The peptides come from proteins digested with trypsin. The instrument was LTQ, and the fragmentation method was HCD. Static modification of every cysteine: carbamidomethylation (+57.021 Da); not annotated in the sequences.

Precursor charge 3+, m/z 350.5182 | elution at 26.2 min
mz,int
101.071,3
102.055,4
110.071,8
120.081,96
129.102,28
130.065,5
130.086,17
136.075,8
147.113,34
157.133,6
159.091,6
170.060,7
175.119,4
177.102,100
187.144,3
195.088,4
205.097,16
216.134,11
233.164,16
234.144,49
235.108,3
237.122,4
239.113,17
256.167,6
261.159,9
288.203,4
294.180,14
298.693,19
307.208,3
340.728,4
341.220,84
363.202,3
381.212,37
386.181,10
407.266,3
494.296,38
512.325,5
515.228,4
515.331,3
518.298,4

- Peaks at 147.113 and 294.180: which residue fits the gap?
  The interval measures 147.067 and matches phenylalanine (F), residue mass 147.068.

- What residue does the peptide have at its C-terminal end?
  Lysine (K).

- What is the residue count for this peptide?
  It has 8 residues.

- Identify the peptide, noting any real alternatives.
  THFEQLFK (confidence 0.99)

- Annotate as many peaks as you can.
  101.07 immonium Q
102.06 immonium E
110.07 immonium H
120.08 immonium F
129.10 y1-H2O+
130.09 y1-NH3+
147.11 y1+
239.11 b2+
294.18 y2+
386.18 b3+
407.27 y3+
515.23 b4+
518.30 y4-NH3+

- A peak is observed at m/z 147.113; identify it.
  m/z 147.113: y1+, the last residue (K), charge 1+.

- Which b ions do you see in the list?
  b2, b3 and b4.

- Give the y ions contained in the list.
  y1, y2 and y3.